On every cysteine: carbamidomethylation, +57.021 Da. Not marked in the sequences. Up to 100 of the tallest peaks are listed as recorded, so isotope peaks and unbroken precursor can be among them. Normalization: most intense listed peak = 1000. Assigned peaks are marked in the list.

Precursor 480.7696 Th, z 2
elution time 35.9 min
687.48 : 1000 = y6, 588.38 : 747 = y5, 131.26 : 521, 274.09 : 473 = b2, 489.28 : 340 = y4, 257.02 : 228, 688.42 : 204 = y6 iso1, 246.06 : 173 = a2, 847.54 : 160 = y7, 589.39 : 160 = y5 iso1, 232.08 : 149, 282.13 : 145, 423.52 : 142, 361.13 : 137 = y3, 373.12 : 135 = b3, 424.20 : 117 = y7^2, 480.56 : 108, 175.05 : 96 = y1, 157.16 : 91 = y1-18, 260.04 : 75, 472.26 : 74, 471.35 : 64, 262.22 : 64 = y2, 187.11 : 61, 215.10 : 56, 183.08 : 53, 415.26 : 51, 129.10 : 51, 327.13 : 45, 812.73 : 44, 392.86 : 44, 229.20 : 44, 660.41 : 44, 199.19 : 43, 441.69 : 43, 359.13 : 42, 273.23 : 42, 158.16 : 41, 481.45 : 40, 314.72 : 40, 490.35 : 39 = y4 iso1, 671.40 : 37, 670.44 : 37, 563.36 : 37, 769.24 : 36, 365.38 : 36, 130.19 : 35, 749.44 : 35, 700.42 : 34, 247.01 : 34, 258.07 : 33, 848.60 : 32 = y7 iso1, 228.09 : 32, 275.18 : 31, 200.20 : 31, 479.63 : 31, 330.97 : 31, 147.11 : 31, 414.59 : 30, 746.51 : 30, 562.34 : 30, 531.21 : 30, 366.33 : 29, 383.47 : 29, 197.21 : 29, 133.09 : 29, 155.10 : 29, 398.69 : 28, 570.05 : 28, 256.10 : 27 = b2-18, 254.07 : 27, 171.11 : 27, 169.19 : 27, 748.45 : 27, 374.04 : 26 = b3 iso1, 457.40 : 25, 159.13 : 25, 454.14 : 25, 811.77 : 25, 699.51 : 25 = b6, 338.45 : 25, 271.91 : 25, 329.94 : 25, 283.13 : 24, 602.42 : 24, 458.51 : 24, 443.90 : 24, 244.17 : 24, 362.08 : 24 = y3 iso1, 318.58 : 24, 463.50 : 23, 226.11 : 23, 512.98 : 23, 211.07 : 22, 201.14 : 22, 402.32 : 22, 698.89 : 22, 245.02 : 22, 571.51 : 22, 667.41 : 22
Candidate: LCVVQVSR
Estimated probability: 0.99
Runners-up: none found
Modifications: only the fixed ones
Elemental formula: C40H73N13O12S
Explained intensity: 52%
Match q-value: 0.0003
Neutral mass: 959.525 Da
Order taken from the database: none

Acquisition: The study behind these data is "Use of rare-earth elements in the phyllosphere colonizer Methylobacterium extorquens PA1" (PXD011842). The biological material was derived from Methylorubrum extorquens PA1. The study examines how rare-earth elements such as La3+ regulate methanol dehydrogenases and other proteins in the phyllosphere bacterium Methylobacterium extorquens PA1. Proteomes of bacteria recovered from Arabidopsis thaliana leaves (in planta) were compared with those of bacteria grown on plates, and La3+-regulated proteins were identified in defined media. Sample details: strain: PA1; material: bacterial cells. Proteins were cut into peptides with trypsin. The instrument was Orbitrap Fusion, and the fragmentation method was HCD. MS2 resolution: low (0.5 m/z tolerance).